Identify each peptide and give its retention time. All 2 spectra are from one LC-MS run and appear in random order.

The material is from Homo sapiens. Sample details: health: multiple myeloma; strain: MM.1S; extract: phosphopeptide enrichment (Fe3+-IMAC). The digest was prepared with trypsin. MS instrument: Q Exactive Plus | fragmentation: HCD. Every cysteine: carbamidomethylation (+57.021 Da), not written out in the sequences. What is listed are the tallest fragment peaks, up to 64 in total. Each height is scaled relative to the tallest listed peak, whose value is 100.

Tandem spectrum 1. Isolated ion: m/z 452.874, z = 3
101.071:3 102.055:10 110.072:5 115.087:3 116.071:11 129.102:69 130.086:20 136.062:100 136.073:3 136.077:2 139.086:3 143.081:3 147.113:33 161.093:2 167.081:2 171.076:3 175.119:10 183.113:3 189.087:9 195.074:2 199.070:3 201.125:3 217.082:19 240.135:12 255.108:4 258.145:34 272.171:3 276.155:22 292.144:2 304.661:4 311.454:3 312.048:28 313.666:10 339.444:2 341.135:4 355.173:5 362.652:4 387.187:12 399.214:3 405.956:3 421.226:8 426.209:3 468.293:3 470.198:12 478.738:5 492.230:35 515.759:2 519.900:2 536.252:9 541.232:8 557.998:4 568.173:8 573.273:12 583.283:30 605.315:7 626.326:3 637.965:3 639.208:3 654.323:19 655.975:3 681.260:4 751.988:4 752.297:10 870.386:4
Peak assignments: 147.113 y1 | 276.155 y2 | 492.230 y4 | 605.315 y5 | 681.260 b5 | 341.135 b5++ | 752.297 b6 | 541.232 b9++ | 129.102 y1-H2O | 130.086 y1-NH3 | 258.145 y2-H2O | 387.187 y3-H2O | 515.759 y9-H3PO4++ | 573.273 y10-H3PO4++ | 583.283 b5-H3PO4 | 292.144 b5-H3PO4++ | 654.323 b6-H3PO4 | 201.125 a2 | 568.173 int DRT[Phospho]D | 102.055 imm(E)
Candidate peptides: {"IDRT[Phospho]DAISEEK": 0.99}
RT (min): 68.3

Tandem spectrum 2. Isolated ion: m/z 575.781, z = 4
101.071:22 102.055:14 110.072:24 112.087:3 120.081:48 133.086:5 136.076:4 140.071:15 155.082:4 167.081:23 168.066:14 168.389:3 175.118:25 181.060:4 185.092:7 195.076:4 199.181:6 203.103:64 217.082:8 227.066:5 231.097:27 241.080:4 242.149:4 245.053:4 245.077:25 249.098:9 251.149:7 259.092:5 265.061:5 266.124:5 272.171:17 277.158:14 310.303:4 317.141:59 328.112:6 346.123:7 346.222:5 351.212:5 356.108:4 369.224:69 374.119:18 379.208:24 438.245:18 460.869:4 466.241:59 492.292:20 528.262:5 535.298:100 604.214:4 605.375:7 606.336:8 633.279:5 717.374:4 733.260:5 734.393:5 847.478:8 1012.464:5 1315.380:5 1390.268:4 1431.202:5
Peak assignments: 175.118 y1 | 272.171 y2 | 369.224 y3 | 633.279 y5 | 317.141 y5++ | 231.097 b2 | 346.123 b3 | 604.214 b5 | 351.212 y3-H2O | 438.245 y4-H3PO4 | 535.298 y5-H3PO4 | 606.336 y6-H3PO4 | 734.393 y7-H3PO4 | 847.478 y8-H3PO4 | 328.112 b3-H2O | 733.260 b6-H2O | 203.103 a2 | 217.082 int ED-CO | 227.066 int ED-H2O | 241.080 int EE-H2O | 242.149 int IQ | 245.077 int ED | 251.149 int HL | 259.092 int EE | 265.061 int PS[Phospho] | 266.124 int QH | 356.108 int EDE-H2O | 374.119 int EDE | 379.208 int IQH | 492.292 int LIQH | 101.071 imm(Q) | 102.055 imm(E) | 110.072 imm(H) | 112.087 imm(R-NH3) | 120.081 imm(F)
Candidate peptides: {"TEDEEFLIQHLLQAPS[Phospho]PPR": 0.99}
RT (min): 207.9